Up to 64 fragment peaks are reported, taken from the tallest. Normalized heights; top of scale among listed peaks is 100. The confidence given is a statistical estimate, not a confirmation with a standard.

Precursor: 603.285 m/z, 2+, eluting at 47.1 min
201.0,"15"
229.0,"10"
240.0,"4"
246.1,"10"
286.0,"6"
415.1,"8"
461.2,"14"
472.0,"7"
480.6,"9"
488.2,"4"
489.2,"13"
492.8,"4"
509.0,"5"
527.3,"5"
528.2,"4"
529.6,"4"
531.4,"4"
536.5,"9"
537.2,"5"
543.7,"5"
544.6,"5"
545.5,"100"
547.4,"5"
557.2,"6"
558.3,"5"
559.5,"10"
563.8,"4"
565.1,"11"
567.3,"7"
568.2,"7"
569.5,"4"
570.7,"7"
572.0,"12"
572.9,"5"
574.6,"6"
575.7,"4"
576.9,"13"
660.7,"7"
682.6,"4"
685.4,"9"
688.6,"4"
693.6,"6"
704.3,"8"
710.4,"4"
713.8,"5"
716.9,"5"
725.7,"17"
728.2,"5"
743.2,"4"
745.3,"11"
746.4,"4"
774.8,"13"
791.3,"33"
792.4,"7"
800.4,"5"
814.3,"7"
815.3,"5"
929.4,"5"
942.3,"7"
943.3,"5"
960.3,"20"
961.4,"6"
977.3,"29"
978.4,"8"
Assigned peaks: 246.1 is y2, 461.2 is y4, 704.3 is y6, 791.3 is y7, 977.3 is y9, 489.2 is y9++, 545.5 is y10++, 229.0 is b2, 286.0 is b3, 415.1 is b4, 745.3 is b7, 960.3 is b9, 728.2 is b7-NH3, 814.3 is b8-H2O, 942.3 is b9-H2O, 201.0 is a2, 746.4 is b7 isotope, 792.4 is y7 isotope, 961.4 is b9 isotope, 978.4 is y9 isotope
First choice: DLGESNESQKV (very strong, 99%)
Mods: none | Matched intensity: 54% | Cleavages seen: 7 of 10 | From protein: N-terminal acetyltransferase B complex subunit arm1 (arm1, Q9Y809) | Residues: 324-334 | Species: Schizosaccharomyces pombe | Measured neutral mass: 1204.555 Da

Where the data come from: Source species: Schizosaccharomyces pombe OY26. Sample conditions: strain: oy26; material: whole cell lysate; extract: in-gel digest with AspN. Digestion enzyme: Asp-N. For these measurements the instrument was LTQ Orbitrap Elite and fragmentation was done by CID. Fragments were measured at unit resolution, so match them within 0.5 m/z.